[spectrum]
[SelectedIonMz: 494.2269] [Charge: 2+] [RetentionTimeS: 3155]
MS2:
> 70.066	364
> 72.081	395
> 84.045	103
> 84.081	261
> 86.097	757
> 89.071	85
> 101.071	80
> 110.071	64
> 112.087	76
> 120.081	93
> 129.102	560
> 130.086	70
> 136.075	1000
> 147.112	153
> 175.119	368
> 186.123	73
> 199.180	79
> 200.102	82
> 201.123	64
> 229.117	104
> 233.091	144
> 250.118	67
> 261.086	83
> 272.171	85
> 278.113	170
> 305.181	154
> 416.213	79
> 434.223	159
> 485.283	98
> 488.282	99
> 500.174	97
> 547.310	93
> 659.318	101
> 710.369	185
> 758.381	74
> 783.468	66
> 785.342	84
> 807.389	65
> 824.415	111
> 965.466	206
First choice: unidentified
Precursor neutral mass: 986.439 Da

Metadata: Species in the dataset: Homo sapiens and Mus musculus. Cleavage enzyme: trypsin. The instrument used was Q Exactive.